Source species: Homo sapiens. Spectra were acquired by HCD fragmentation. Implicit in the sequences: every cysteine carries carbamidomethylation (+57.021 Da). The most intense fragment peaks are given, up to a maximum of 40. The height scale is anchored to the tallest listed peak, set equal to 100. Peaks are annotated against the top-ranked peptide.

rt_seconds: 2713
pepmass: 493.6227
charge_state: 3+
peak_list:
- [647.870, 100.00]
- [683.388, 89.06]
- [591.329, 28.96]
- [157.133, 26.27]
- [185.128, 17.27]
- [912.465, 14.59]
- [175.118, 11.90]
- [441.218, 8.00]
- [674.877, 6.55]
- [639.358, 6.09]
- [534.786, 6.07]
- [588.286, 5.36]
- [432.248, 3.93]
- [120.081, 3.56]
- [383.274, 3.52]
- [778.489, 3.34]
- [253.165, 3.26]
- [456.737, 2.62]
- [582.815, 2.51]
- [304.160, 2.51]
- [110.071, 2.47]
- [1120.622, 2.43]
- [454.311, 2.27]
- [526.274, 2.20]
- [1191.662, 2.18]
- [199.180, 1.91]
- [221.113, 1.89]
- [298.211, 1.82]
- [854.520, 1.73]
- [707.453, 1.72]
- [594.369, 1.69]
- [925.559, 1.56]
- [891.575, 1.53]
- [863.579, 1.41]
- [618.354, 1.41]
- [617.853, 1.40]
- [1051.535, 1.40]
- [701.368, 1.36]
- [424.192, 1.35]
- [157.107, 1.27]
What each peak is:
m/z 110.071: imm H
m/z 120.081: imm F
m/z 157.107: y1-H2O
m/z 157.133: a2
m/z 175.118: y1
m/z 185.128: b2
m/z 221.113: y3++
m/z 298.211: b3
m/z 304.160: y2
m/z 383.274: int(LLR)
m/z 424.192: y3-NH3
m/z 432.248: y10+++
m/z 441.218: y3
m/z 454.311: int(ALLR)
m/z 456.737: y7++
m/z 526.274: y8-NH3++
m/z 534.786: y8++
m/z 582.815: y9-NH3++
m/z 588.286: y4
m/z 591.329: y9++
m/z 639.358: y10-NH3++
m/z 647.870: y10++
m/z 674.877: y11-NH3++
m/z 683.388: y11++
m/z 701.368: y5
m/z 778.489: b7
m/z 863.579: a8
m/z 891.575: b8
m/z 912.465: y7
m/z 1051.535: y8-NH3
Interpretation: LALLRPNLFHER
Posterior probability: 99%
Other contenders: n/a
Mods: none | Monoisotopic mass: 1477.8518 Da | Error: -3.7 ppm | Share of listed intensity explained: 95% | Bonds covered: 10 of 11 | Measured neutral mass: 1477.846 Da | Order not shown by the fragments: P6-N7